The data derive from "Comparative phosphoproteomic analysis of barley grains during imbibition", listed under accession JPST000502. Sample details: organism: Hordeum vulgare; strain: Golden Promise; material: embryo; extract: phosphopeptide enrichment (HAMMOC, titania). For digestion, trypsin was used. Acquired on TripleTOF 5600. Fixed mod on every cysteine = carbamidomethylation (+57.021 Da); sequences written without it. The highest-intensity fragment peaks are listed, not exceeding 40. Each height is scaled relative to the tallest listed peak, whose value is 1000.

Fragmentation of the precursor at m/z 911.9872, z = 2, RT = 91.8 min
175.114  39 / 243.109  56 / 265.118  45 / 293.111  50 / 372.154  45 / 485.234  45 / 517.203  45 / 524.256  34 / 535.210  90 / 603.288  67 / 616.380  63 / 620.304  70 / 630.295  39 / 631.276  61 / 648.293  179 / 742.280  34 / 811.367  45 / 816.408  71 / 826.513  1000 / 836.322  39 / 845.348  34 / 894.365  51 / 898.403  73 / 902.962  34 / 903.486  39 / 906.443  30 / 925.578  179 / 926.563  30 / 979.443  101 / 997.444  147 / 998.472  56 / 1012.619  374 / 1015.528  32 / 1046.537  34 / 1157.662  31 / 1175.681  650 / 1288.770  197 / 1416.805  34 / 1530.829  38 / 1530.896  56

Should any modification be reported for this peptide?
No reportable modification.

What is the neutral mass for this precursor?
M = (m/z − 1.00728) × 2 = 1821.960 Da.

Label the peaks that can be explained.
y6 616.380; y8 826.513; y9 925.578; y10 1012.619; y11 1175.681; y12 1288.770; y13 1416.805; b2 293.111; b5 535.210; b6 648.293; b7 811.367; b8 898.403; b9 997.444; y11-H2O 1157.662; b5-H2O 517.203; b6-H2O 630.295; b6-NH3 631.276; b9-H2O 979.443; a2 265.118; a6 620.304; precursor-NH3++ 903.486; int(GGQ) 243.109; int(EGGQ) 372.154

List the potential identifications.
YEGGQIYSVPLGGTILR, 99%

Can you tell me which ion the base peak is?
The ion y8 accounts for m/z 826.513: the last 8 residues (PLGGTILR), charge 1+.